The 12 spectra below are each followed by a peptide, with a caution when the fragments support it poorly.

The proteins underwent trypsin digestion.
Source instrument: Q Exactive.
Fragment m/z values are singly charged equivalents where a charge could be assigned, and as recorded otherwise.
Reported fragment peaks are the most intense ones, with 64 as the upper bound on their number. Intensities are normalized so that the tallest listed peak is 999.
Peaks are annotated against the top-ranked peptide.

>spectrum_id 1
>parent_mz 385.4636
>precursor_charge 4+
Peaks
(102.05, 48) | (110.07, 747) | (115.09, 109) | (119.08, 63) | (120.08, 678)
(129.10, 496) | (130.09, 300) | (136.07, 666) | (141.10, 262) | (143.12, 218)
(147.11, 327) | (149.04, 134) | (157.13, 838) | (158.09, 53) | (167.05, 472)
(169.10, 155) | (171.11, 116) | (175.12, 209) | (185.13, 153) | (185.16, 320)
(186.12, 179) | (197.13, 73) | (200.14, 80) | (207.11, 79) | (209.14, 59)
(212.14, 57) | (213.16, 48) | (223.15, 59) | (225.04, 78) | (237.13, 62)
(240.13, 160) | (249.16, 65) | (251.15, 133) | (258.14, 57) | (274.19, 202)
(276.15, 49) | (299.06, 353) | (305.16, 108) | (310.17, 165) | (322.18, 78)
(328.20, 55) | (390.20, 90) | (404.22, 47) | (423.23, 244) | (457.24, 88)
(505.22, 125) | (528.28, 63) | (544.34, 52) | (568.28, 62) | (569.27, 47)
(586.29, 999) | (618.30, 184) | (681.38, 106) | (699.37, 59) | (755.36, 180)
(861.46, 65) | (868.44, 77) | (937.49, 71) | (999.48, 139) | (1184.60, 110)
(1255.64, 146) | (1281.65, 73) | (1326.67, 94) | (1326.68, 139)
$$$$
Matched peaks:
147.11,y1 +K
276.15,y2 +E
390.20,y3 +N
505.22,y4 +D
618.30,y5 +L
755.36,y6 +H
868.44,y7 +L
999.48,y8 +M
1184.60,y9 +K(cam)
1255.64,y10 +A
1326.68,y11 +A
213.16,b2 +IV
129.10,y1-H2O
130.09,y1-NH3
258.14,y2-H2O
185.16,a2
328.20,int AAK(cam)
102.05,imm. E
110.07,imm. H
Shortlist:
1. IVAAK(cam)MLHLDNEK [75%]

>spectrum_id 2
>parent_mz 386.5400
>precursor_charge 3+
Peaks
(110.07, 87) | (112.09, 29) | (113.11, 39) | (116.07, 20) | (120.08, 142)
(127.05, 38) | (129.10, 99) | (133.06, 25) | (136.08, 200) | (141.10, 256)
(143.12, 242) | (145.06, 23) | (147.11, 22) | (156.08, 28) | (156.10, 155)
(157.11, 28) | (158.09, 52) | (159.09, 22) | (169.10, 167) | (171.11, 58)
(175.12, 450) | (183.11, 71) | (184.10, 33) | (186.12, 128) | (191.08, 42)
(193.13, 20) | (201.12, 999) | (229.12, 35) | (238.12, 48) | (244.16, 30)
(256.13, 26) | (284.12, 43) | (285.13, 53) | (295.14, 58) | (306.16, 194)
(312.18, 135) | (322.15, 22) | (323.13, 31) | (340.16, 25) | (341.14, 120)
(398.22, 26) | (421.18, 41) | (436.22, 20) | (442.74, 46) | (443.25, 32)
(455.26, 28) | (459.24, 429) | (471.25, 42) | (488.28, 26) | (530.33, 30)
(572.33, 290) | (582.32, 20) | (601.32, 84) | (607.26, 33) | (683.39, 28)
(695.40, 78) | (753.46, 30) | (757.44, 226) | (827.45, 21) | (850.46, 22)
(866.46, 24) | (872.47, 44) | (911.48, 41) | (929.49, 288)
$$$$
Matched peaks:
175.12,y1 +R
312.18,y2 +H
459.24,y3 +F
572.33,y4 +I
757.44,y5 +K(cam)
872.47,y6 +D
929.49,y7 +G
229.12,b2 +DI
157.11,y1-H2O
158.09,y1-NH3
911.48,y7-H2O
285.13,b5-NH3^2+
201.12,a2
143.12,int IG-CO
171.11,int IG
398.22,int IFH
471.25,int IGDK(cam)
110.07,imm. H
112.09,imm. R-NH3
120.08,imm. F
Shortlist:
1. DIGDK(cam)IFHR [75%]

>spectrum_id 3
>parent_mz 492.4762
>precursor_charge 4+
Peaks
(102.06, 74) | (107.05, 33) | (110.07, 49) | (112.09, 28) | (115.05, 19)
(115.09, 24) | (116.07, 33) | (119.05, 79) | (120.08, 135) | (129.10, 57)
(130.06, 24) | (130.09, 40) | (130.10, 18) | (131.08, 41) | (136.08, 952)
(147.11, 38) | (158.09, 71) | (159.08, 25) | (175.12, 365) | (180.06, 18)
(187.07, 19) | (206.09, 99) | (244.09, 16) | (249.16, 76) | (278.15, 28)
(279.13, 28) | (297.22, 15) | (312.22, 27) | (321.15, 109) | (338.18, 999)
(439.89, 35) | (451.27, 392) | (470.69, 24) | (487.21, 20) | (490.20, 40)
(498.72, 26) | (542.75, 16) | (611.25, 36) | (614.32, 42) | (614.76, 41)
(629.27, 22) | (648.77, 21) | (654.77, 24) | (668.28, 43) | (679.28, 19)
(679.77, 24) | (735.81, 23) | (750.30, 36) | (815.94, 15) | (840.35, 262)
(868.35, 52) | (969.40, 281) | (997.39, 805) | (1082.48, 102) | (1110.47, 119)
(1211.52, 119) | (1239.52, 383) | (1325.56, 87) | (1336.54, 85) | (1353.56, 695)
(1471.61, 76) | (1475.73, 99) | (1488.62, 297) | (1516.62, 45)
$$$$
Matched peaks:
175.12,y1 +R
338.18,y2 +Y
451.27,y3 +L
614.32,y4 +Y
115.05,b2 +GG
868.35,b8
997.39,b9 +E
1110.47,b10 +I
1239.52,b11 +E
1353.56,b12 +N
1516.62,b13 +Y
158.09,y1-NH3
321.15,y2-NH3
1336.54,b12-NH3
840.35,a8
969.40,a9
1082.48,a10
1211.52,a11
1325.56,a12
1488.62,a13
244.09,int EN
102.06,imm. E
112.09,imm. R-NH3
136.08,imm. Y
Shortlist:
1. GGENIYPVEIENYLYR plus a calcium ion in place of two protons (+37.947 Da), site not determined [90%]

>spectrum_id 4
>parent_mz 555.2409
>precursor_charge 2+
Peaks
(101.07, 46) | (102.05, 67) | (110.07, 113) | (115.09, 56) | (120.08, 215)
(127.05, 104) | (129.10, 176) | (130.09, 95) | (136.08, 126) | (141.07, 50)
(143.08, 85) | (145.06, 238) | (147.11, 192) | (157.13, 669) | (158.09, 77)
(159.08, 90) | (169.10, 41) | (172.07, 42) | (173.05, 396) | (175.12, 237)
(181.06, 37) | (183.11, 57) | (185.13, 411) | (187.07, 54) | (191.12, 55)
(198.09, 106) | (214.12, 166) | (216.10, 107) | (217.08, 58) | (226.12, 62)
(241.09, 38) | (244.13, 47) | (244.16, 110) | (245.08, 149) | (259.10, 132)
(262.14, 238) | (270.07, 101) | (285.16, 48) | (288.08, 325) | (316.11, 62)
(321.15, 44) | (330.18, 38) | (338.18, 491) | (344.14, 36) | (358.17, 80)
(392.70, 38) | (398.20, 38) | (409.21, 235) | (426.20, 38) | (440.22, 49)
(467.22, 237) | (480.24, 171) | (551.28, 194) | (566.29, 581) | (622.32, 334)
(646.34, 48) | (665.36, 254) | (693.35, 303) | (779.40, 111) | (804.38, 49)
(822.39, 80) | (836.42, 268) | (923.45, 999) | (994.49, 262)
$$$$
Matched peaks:
147.11,y1 +K
262.14,y2 +D
409.21,y3 +F
480.24,y4 +A
551.28,y5 +A
622.32,y6 +A
693.35,y7 +A
822.39,y8 +E
173.05,b2 +N(deam)G
288.08,b3 +D
129.10,y1-H2O
130.09,y1-NH3
244.13,y2-H2O
804.38,y8-H2O
270.07,b3-H2O
145.06,a2
214.12,int AAA
285.16,int AAAA
316.11,int DEA
102.05,imm. E
120.08,imm. F
Shortlist:
1. N(deam)GDEAAAAFDK [98%]
Elemental formula: C46H68N12O20 | Precursor error: -0.0 ppm | Intensity explained: 36%

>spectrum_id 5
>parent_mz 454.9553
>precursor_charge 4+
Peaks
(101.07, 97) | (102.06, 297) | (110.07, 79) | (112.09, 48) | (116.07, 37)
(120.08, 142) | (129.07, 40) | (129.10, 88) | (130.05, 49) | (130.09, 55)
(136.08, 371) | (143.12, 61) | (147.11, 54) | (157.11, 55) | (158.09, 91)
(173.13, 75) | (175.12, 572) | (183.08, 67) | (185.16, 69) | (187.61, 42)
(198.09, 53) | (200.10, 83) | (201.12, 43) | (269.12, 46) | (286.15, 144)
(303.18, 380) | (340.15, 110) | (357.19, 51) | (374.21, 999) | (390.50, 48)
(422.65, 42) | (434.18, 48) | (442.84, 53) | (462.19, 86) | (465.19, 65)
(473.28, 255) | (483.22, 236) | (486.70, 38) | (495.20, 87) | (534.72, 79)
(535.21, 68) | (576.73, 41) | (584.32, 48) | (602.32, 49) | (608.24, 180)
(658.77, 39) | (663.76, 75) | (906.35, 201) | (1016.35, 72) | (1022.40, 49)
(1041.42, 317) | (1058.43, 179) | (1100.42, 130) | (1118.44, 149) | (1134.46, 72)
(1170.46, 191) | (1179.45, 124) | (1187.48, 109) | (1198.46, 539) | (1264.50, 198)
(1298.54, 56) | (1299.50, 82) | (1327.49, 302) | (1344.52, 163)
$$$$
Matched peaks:
175.12,y1 +R
303.18,y2 +Q
374.21,y3 +A
187.61,y3^2+
473.28,y4 +V
602.32,y5 +E
495.20,y8^2+ +GYE(ca)
1118.44,y9 +E
1344.52,b12
157.11,y1-H2O
158.09,y1-NH3
286.15,y2-NH3
357.19,y3-NH3
1100.42,y9-H2O
198.09,b2-H2O
483.22,b5-H2O
1198.46,b11-NH3
1327.49,b12-NH3
101.07,a1
173.13,int SL-CO
200.10,int AQ
201.12,int SL
102.06,imm. E
112.09,imm. R-NH3
136.08,imm. Y
Shortlist:
1. QSLGDVVEGYEEVAQR, carrying a calcium ion in place of two protons (+37.947 Da) at an undetermined site [40%]

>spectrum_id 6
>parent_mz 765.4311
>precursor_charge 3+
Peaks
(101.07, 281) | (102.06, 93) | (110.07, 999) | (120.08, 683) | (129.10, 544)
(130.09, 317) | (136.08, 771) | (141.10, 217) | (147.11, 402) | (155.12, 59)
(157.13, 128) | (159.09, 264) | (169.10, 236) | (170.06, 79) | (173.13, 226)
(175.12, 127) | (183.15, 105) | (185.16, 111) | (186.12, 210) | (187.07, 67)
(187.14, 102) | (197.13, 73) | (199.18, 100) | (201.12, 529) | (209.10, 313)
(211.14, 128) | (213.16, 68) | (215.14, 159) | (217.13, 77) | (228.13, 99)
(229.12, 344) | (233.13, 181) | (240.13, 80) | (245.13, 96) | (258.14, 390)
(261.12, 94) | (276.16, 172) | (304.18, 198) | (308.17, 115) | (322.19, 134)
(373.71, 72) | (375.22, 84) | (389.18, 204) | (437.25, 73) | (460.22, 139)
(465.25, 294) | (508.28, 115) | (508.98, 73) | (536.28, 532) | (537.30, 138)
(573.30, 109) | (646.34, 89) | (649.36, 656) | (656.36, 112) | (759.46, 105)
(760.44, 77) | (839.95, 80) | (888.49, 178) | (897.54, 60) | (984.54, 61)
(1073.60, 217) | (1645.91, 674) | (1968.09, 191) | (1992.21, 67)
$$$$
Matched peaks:
147.11,y1 +K
276.16,y2 +E
375.22,y3 +V
759.46,y7
1645.91,y14
656.36,y17^3+ +HAI
229.12,b2 +DL
465.25,b4 +VH
233.13,b4^2+
536.28,b5 +A
649.36,b6 +I
373.71,b7^2+ +P
129.10,y1-H2O
130.09,y1-NH3
258.14,y2-H2O
201.12,a2
183.15,int IP-CO
185.16,int LV-CO
187.07,int EG
187.14,int LT-CO
197.13,int LT-H2O
209.10,int HA
211.14,int IP
213.16,int LV
215.14,int LT
261.12,int PY
308.17,int VHA
322.19,int HAI
389.18,int PYQ
460.22,int PYQA
573.30,int PYQAI
101.07,imm. Q
102.06,imm. E
110.07,imm. H
136.08,imm. Y
Shortlist:
1. DLVHAIPYQAIK(cam)EGLLTVEK [75%]

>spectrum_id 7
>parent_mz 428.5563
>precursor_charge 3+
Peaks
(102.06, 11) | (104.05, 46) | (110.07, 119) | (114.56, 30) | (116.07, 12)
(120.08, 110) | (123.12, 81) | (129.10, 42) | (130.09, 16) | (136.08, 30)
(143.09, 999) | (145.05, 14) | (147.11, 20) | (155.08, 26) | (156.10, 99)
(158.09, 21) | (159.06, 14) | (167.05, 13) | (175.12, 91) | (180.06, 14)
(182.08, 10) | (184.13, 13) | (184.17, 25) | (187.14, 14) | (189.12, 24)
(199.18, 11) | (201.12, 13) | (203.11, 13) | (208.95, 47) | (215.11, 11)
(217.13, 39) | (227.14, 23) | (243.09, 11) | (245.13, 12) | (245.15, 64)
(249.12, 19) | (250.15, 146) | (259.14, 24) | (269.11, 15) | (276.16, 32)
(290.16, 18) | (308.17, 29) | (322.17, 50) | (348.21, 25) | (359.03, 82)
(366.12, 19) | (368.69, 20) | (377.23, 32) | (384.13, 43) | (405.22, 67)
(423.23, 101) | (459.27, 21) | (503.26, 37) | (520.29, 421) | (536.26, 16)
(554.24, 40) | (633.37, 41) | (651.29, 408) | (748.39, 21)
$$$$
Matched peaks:
175.12,y1 +R
276.16,y2 +T
423.23,y3 +F
520.29,y4 +P
633.37,y5 +I
748.39,y6 +D
155.08,b2 +PG
405.22,b4 +LH
203.11,b4^2+
536.26,b5 +M
651.29,b6 +D
158.09,y1-NH3
259.14,y2-NH3
503.26,y4-NH3
250.15,b3-H2O
377.23,a4
217.13,int PF-CO
245.13,int PF
249.12,int FT
269.11,int HM
308.17,int GLH
384.13,int HMD
104.05,imm. M
110.07,imm. H
120.08,imm. F
Shortlist:
1. PGLHMDIPFTR [99%]
Elemental formula: C58H90N16O15S | Precursor error: -1.7 ppm | Intensity explained: 50%

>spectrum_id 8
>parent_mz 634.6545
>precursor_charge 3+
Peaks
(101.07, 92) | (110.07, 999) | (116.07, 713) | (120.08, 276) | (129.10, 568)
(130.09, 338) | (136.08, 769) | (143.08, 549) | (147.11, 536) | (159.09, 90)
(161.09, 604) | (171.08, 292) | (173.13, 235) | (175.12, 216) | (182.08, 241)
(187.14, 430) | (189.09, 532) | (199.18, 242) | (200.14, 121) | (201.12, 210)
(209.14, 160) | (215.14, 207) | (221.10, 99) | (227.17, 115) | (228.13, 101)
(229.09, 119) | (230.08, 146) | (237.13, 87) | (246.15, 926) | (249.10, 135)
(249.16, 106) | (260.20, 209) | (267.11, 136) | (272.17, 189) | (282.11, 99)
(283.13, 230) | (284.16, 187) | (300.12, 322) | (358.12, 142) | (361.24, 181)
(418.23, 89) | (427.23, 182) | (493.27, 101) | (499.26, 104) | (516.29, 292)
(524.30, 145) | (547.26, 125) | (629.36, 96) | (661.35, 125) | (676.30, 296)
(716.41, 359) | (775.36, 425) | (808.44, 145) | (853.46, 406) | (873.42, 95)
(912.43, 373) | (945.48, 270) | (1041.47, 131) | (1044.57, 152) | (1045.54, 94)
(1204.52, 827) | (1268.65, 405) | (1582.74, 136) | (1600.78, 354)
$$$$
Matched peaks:
147.11,y1 +K
260.20,y2 +L
361.24,y3 +T
524.30,y4 +Y
661.35,y5 +H
808.44,y6 +F
945.48,y7 +H
1044.57,y8 +V
1600.78,y13
189.09,b2 +ST
129.10,y1-H2O
130.09,y1-NH3
1582.74,y13-H2O
171.08,b2-H2O
284.16,b3-H2O
161.09,a2
110.07,imm. H
120.08,imm. F
136.08,imm. Y
Shortlist:
1. STINNN(deam)NVVHFHYTLK [25%]
2. STINNNN(deam)VVHFHYTLK [25%]
3. STINN(deam)NNVVHFHYTLK [25%]
4. STIN(deam)NNNVVHFHYTLK [20%]
The fragments leave the site open.

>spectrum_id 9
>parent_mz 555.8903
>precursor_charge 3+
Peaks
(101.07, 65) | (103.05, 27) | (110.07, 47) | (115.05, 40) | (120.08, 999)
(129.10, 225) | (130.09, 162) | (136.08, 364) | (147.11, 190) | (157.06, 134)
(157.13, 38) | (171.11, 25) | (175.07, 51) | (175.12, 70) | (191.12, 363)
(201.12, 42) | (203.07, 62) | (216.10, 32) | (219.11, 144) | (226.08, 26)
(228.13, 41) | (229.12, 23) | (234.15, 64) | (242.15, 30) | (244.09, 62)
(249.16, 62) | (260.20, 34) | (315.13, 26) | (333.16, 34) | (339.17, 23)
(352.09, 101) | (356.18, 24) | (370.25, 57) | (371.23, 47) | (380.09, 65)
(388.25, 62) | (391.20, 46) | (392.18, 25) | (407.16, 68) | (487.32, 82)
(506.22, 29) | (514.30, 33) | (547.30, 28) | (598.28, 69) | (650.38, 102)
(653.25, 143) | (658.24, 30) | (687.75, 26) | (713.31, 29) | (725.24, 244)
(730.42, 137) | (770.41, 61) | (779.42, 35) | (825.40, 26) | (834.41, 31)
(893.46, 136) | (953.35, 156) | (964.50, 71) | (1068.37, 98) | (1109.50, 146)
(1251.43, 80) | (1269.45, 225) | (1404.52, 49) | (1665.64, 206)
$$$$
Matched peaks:
147.11,y1 +K
234.15,y2 +S
598.28,y5 +SNY
713.31,y6 +D
203.07,b2 +SD
725.24,b6
953.35,b8 +LD
1068.37,b9 +D
1269.45,b11 +SN
129.10,y1-H2O
130.09,y1-NH3
1251.43,b11-H2O
175.07,a2
1665.64,p
101.07,imm. Q
136.08,imm. Y
Shortlist:
1. SDLQQDLDDSNYSK with a calcium ion in place of two protons (+37.947 Da); the site is not settled [90%]

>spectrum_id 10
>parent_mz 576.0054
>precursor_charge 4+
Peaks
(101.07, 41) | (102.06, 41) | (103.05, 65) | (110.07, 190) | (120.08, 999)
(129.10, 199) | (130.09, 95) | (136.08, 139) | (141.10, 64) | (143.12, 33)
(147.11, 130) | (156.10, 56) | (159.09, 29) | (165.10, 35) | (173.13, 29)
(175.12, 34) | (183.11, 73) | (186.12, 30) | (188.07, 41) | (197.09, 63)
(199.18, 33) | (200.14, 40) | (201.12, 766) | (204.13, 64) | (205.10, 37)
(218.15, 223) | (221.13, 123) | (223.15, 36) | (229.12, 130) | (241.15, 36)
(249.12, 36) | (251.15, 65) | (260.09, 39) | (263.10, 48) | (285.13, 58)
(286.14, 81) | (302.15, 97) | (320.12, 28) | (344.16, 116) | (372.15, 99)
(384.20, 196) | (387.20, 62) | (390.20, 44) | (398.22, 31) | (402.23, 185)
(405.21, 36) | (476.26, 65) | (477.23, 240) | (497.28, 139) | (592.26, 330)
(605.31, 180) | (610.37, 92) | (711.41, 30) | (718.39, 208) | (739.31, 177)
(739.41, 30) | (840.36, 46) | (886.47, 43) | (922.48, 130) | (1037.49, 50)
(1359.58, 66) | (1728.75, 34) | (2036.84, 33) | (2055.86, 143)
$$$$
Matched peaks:
147.11,y1 +K
204.13,y2 +G
402.23,y4 +PT
1728.75,y15
229.12,b2 +DI
1359.58,b12
129.10,y1-H2O
130.09,y1-NH3
186.12,y2-H2O
2055.86,y18-NH3
201.12,a2
263.10,int FD
101.07,imm. Q
110.07,imm. H
120.08,imm. F
136.08,imm. Y
Shortlist:
1. DIQDTHVDLLGNDYFDPTGK with a calcium ion in place of two protons (+37.947 Da); the site is not settled [40%]

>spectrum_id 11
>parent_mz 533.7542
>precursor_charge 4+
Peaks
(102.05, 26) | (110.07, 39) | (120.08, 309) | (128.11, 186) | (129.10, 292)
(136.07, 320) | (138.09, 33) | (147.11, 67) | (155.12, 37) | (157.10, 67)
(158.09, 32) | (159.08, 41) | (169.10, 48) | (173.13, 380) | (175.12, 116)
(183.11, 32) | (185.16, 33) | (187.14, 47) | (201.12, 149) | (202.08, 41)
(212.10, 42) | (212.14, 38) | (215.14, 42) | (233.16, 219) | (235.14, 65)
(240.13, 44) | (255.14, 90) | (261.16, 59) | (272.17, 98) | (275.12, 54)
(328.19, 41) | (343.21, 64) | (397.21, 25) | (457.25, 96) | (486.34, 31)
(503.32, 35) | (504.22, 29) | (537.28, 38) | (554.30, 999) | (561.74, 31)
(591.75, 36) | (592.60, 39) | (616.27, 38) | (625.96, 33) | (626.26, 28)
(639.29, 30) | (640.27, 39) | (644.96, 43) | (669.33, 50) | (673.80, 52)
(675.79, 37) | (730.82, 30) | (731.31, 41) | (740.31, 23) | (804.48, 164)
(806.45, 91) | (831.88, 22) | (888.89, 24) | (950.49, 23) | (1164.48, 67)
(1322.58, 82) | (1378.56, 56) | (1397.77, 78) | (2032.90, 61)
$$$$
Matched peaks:
175.12,y1 +R
272.17,y2 +P
343.21,y3 +A
457.25,y4 +N
554.30,y5 +P
669.33,y6 +D
950.49,y9 +PAI
730.82,y14^2+
2032.90,y20
201.12,b2 +VT
158.09,y1-NH3
255.14,y2-NH3
537.28,y5-NH3
183.11,b2-H2O
240.13,b3-H2O
1164.48,b12-H2O
173.13,a2
129.10,int GV-CO
157.10,int GV
159.08,int TG
169.10,int PA
212.10,int PN
Shortlist:
1. VTGVDTVDGNVSPAIDPNAPR and a calcium ion in place of two protons (+37.947 Da), position not fixed by the fragments [90%]

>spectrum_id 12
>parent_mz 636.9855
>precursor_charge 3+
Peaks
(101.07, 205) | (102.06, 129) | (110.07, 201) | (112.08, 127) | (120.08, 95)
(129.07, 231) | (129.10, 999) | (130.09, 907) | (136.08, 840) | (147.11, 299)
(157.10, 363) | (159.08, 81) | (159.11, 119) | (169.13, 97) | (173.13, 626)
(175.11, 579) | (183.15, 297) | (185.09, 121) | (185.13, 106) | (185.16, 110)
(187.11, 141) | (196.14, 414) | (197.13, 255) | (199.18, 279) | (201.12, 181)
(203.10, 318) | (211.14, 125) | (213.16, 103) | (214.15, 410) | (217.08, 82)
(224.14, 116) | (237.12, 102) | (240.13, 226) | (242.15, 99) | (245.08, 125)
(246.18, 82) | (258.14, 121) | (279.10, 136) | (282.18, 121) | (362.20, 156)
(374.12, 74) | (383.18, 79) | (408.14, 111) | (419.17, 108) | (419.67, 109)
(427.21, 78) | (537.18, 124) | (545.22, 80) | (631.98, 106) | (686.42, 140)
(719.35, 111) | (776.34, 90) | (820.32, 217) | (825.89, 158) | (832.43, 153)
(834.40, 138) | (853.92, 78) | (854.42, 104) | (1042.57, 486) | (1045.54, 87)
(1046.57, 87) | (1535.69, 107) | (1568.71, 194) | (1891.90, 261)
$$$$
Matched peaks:
147.11,y1 +K
246.18,y2 +V
686.42,y6
1568.71,y15
834.40,y16^2+ +V
242.15,b2 +QI
1535.69,b15
129.10,y1-H2O
130.09,y1-NH3
776.34,y15-NH3^2+
825.89,y16-NH3^2+
224.14,b2-H2O
820.32,b8-NH3
101.07,a1
214.15,a2
240.13,int ASV-H2O
258.14,int ASV
102.06,imm. E
Shortlist:
1. QIVTNAGDEASVVVNQVK plus a potassium ion in place of a proton (+37.956 Da), site not determined [40%]